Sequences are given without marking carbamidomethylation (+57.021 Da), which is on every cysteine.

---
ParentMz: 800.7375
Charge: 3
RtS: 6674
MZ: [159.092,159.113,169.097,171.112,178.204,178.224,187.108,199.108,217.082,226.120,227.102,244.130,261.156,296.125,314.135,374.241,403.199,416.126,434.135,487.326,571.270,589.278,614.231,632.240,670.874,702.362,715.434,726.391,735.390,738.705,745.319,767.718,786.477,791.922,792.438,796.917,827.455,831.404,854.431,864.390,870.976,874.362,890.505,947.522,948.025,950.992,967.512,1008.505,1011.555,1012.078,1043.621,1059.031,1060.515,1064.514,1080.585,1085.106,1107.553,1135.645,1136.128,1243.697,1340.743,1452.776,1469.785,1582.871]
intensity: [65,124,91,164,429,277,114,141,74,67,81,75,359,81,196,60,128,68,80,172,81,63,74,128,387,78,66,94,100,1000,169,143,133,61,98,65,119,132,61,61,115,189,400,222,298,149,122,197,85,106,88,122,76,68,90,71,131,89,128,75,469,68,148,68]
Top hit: VSPTDCSAIEPEAEKALDLINK
Certainty: near certain
Mods: only the fixed ones | Molecular formula: C102H170N26O38S | Theoretical neutral mass: 2399.1890 Da | Explained intensity: 54% | Backbone bonds with an ion: 17 of 21 | Peptide ends: one end was not made by the enzyme | Order taken from the database: E12-A13, E14-K15, L17-D18, N21-K22
Interpreted peaks: 261.156 -> y2 +NK; 374.241 -> y3 +I; 487.326 -> y4 +L; 715.434 -> y6 +LD; 786.477 -> y7 +A; 1043.621 -> y9 +EK; 1243.697 -> y11 +EA; 1340.743 -> y12 +P; 670.874 -> y12++; 1469.785 -> y13 +E; 735.390 -> y13++; 1582.871 -> y14 +I; 827.455 -> y15++ +A; 870.976 -> y16++ +S; 950.992 -> y17++ +C; 1008.505 -> y18++ +D; 1059.031 -> y19++ +T; 1107.553 -> y20++ +P; 738.705 -> y20+++; 767.718 -> y21+++ +S; 187.108 -> b2 +VS; 244.130 -> y2-NH3; 1452.776 -> y13-NH3; 726.391 -> y13-H2O++; 169.097 -> b2-H2O; 159.113 -> a2; 296.125 -> internal-PTD-H2O; 314.135 -> internal-PTD; 434.135 -> internal-DCSA; 632.240 -> internal-PTDCSA

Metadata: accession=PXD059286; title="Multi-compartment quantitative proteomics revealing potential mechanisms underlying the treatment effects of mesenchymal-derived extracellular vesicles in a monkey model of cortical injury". Sample species: Macaca mulatta. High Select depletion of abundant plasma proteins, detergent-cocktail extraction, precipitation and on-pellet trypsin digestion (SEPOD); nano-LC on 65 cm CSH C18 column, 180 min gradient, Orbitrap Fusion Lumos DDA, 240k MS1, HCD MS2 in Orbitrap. The sample: material: depleted plasma; health: cortical injury of primary motor cortex; time: 14 days after injury (before second infusion). The proteins had been digested by trypsin. Fragmentation: HCD; instrument: Orbitrap Fusion Lumos.